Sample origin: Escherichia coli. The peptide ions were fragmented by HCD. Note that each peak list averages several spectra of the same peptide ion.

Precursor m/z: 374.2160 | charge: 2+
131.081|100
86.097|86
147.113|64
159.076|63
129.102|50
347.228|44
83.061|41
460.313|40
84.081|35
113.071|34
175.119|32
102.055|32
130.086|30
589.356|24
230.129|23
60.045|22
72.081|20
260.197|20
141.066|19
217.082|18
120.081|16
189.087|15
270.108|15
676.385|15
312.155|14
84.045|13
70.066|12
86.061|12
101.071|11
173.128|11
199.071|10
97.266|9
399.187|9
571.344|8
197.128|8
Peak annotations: 147.11 (y1), 260.20 (y2), 347.23 (y3), 460.31 (y4), 589.36 (y5), 676.39 (y6), 159.08 (b2), 129.10 (y1-H2O), 130.09 (y1-NH3), 571.34 (y5-H2O), 141.07 (b2-H2O), 270.11 (b3-H2O), 131.08 (a2), 189.09 (internal-SE-CO), 199.07 (internal-SE-H2O), 217.08 (internal-SE), 60.05 (immonium S), 84.05 (immonium E-H2O), 84.08 (immonium K-NH3), 86.10 (immonium L/I), 102.06 (immonium E)
Proposed peptide: ASEISIK - 99%
Share of listed intensity explained: 74%
Protein: Deoxyribose-phosphate aldolase (deoC, P0A6L0)
Location: 154-160